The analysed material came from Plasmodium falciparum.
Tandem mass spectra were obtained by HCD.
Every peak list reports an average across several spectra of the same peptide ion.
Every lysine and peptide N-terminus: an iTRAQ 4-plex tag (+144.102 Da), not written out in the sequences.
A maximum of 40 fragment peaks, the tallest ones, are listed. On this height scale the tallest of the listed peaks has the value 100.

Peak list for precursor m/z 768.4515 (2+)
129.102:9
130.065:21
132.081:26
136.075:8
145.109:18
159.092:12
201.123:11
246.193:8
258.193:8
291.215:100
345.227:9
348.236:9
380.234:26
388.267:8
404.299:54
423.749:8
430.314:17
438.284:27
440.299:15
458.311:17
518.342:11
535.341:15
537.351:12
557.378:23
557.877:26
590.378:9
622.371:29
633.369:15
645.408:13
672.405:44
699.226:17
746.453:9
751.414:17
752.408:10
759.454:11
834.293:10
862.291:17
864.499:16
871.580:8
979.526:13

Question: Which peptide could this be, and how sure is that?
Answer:
  LSLVDIESMIK - 99%

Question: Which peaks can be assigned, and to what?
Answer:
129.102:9 unknown
130.065:21 unknown
132.081:26 unknown
136.075:8 unknown
145.109:18 whole tag
159.092:12 unknown
201.123:11 SL internal
246.193:8 unknown
258.193:8 b1
291.215:100 y1
345.227:9 b2
348.236:9 unknown
380.234:26 unknown
388.267:8 unknown
404.299:54 y2
423.749:8 y6-18(2+)
430.314:17 a3
438.284:27 unknown
440.299:15 b3-18
458.311:17 b3
518.342:11 unknown
535.341:15 y3
537.351:12 unknown
557.378:23 b4
557.877:26 unknown
590.378:9 unknown
622.371:29 y4
633.369:15 unknown
645.408:13 unknown
672.405:44 b5
699.226:17 unknown
746.453:9 unknown
751.414:17 y5
752.408:10 y5+i
759.454:11 precursor-18(2+)
834.293:10 unknown
862.291:17 unknown
864.499:16 y6
871.580:8 unknown
979.526:13 y7

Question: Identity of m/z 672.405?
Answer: At m/z 672.405 the ion is b5, which denotes the first 5 residues (LSLVD), charge 1+.

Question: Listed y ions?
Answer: y1, y2, y3, y4, y5, y6 and y7.